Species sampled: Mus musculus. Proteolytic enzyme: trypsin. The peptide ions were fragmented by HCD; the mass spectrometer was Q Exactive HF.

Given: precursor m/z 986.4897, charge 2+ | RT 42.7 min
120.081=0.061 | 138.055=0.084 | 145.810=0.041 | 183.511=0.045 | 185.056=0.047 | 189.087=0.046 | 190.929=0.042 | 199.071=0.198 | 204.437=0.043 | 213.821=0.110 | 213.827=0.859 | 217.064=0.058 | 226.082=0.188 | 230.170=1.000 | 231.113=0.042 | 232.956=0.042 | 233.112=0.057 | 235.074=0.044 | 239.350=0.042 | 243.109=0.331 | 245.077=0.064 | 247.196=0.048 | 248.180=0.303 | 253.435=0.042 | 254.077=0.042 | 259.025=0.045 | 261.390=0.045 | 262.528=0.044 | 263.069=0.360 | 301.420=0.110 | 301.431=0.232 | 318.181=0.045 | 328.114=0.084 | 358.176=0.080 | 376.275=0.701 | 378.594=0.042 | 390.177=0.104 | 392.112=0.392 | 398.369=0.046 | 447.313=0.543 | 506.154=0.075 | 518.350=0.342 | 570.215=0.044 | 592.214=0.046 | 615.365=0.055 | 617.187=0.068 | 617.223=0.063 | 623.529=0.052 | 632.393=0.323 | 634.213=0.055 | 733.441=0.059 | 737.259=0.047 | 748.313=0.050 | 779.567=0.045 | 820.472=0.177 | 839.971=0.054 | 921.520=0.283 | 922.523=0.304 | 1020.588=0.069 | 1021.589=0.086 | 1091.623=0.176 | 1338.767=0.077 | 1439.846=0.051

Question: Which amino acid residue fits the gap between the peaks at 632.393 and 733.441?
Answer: Delta = 101.048; match: threonine (T) (residue mass 101.048).

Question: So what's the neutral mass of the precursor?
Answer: The calculation (m/z − 1.00728) × 2 returns 1970.965 Da.

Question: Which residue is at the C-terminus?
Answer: Lysine, K.

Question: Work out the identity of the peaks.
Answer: {"376.28": "y1+ +K(+229.16)", "447.31": "y2+ +A", "518.35": "y3+ +A", "632.39": "y4+ +N", "733.44": "y5+ +T", "820.47": "y6+ +S", "921.52": "y7+ +T", "1020.59": "y8+ +V", "1091.62": "y9+ +A", "263.07": "b2+ +M(+15.99)D", "392.11": "b3+ +E", "506.15": "b4+ +N", "615.37": "y4-NH3+", "199.07": "b2-CH4SO+", "328.11": "b3-CH4SO+", "617.19": "b5-H2O+", "235.07": "a2+", "318.18": "internal FVA", "120.08": "immonium F", "230.17": "whole tag", "922.52": "y7+ isotope", "1021.59": "y8+ isotope"}

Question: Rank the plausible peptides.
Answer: M(+15.99)DENEFVAVTSTNAAK(+229.16)
Certainty: 0.90

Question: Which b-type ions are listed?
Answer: b2, b3 and b4.

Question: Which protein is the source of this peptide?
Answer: Dihydropyrimidinase-related protein 4 (Dpysl4, O35098), residues 375 to 390.

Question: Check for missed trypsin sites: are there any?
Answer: None were missed.